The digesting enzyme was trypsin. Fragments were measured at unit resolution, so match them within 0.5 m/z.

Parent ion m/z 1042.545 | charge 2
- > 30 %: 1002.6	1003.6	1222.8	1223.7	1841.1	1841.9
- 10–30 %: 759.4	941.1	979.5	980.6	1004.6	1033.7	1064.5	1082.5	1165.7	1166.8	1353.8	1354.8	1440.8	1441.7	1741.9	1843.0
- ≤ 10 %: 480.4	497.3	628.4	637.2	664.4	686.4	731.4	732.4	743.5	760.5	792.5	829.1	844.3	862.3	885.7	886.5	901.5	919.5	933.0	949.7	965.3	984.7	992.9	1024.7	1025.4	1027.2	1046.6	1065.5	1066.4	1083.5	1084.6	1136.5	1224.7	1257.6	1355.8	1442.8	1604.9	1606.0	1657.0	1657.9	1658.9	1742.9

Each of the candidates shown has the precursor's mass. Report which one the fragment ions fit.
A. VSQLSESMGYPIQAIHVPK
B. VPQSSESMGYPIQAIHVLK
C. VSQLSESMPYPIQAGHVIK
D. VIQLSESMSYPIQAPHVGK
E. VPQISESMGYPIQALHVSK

VSQLSESMGYPIQAIHVPK, candidate A.

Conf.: almost certain
Fragment annotation: 480.4: y4, 497.3: b5-H2O, 664.4: y6, 731.4: b7, 792.5: y7, 829.1: y15++, 844.3: b8-H2O, 862.3: b8, 885.7: y16++, 901.5: b9-H2O, 919.5: b9, 949.7: y17++, 1002.6: y9, 1003.6: y9 isotope, 1033.7: precursor-H2O++, 1064.5: b10-H2O, 1082.5: b10, 1083.5: b10 isotope, 1165.7: y10, 1166.8: y10 isotope, 1222.8: y11, 1223.7: y11 isotope, 1353.8: y12, 1440.8: y13, 1441.7: y13 isotope, 1604.9: b15, 1606.0: b15 isotope, 1657.0: y15, 1657.9: y15 isotope, 1741.9: b16, 1742.9: b16 isotope, 1841.1: b17, 1841.9: b17 isotope